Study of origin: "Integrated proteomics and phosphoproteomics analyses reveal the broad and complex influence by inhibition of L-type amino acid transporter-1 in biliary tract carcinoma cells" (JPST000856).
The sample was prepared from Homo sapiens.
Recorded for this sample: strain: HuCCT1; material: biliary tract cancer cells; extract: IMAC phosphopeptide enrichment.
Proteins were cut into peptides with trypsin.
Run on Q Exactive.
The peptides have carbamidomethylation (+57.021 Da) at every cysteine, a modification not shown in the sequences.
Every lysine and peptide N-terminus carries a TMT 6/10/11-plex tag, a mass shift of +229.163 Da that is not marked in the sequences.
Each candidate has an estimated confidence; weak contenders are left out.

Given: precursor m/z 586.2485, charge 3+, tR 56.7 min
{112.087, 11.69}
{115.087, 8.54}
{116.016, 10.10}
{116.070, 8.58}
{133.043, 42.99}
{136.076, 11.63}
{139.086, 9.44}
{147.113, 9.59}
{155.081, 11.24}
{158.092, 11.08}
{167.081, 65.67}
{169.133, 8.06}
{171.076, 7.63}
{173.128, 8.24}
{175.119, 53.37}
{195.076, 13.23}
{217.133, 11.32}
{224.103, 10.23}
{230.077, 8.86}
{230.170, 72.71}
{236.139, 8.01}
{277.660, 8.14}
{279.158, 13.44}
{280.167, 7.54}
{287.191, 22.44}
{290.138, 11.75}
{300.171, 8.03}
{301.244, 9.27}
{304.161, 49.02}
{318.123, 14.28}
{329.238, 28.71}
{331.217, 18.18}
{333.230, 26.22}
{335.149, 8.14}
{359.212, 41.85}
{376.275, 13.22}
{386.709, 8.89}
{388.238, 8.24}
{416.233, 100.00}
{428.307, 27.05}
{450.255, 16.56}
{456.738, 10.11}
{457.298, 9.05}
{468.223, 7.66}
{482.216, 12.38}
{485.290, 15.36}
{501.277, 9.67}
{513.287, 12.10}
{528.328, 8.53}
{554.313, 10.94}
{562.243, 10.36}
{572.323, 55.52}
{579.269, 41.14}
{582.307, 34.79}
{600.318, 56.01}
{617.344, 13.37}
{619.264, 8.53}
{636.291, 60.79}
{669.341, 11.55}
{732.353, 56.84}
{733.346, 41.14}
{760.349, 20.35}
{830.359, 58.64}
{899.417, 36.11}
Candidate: EGPSCPS(ph)PGPFCR
Estimated probability: 99%
Mods: phosphorylation on S7; Formula: C68[13C]4H111N19[15N]O25PS2; Theoretical neutral mass: 1755.7313 Da; Error: -4.3 ppm; Cleavages seen: 11 of 12; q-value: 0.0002; Protein match: C2 domain-containing protein 3 (C2CD3, Q4AC94); Location: 2108-2120; Observed mass: 1755.724 Da; Order taken from the database: P6-S7
Interpreted peaks:
- y1, 175.119
- y2, 335.149
- y3, 482.216
- y4, 579.269
- y4^2, 290.138
- y5, 636.291
- y6, 733.346
- b1, 359.212
- b2, 416.233
- b3, 513.287
- b4, 600.318
- b5, 760.349
- y1-17, 158.092
- y2-17, 318.123
- y4-17, 562.243
- y5-17, 619.264
- y8-98, 899.417
- b4-18, 582.307
- a1, 331.217
- a2, 388.238
- a3, 485.290
- a4, 572.323
- a5, 732.353
- int(GP), 155.081
- imm R-17, 112.087
- imm C(cam), 133.043
- intact tag, 230.170